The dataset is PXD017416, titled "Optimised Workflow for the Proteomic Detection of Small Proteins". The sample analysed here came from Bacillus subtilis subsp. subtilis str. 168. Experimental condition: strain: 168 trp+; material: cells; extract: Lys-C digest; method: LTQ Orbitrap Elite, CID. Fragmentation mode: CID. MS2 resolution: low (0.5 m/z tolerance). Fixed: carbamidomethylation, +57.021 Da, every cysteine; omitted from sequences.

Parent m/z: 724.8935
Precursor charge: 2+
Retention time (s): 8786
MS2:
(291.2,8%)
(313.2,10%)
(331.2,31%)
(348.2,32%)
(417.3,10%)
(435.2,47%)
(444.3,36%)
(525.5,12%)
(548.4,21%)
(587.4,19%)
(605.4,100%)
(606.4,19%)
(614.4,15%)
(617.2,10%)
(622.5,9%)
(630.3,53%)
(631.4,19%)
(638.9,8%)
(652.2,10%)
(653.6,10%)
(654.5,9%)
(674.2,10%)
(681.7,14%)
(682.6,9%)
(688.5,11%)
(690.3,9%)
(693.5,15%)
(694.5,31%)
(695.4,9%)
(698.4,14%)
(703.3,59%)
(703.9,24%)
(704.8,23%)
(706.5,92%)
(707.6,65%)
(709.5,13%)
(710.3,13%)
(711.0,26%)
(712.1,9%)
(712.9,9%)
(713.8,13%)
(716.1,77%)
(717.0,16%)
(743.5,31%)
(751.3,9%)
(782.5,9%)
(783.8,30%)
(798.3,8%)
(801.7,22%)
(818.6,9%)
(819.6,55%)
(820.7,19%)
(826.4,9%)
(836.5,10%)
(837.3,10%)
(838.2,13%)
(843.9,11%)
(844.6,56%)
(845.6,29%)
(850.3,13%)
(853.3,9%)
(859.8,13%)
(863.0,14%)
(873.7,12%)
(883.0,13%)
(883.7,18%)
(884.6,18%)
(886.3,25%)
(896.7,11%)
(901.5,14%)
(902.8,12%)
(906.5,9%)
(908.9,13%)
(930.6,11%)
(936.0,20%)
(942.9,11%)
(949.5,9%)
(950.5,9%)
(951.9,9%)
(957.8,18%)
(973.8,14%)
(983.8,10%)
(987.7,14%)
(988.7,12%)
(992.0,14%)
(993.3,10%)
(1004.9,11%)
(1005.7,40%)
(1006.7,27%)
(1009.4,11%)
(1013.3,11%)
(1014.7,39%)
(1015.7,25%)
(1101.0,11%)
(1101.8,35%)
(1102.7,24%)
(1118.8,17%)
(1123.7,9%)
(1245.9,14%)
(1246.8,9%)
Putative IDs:
1. [+43.0058]-SSILWLTGLSGSGK (90%)
Modified residues: carbamylation on the N-terminus; Molecular formula: C64H105N17O21; Calculated mass: 1447.7671 Da; Precursor error: +3.7 ppm; Bond coverage: 9 of 13; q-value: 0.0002; Protein match: Probable adenylyl-sulfate kinase (cysC, O34577); Species: Bacillus subtilis; Observed mass: 1447.772 Da
Ions assigned: y3 at 291.2; b3-H2O at 313.2; b3 at 331.2; y4 at 348.2; y5-H2O at 417.3; y5 at 435.2; b4 at 444.3; y6 at 548.4; y7-H2O at 587.4; y7 at 605.4; y7 M+1 at 606.4; b5 at 630.3; b5 M+1 at 631.4; y8 at 706.5; precursor-H2O++ at 716.1; b6 at 743.5; y9 at 819.6; y9 M+1 at 820.7; b7 at 844.6; b7 M+1 at 845.6; b8 at 901.5; y10 at 1005.7; y10 M+1 at 1006.7; b9 at 1014.7; b9 M+1 at 1015.7; b10 at 1101.8; b10 M+1 at 1102.7; y11 at 1118.8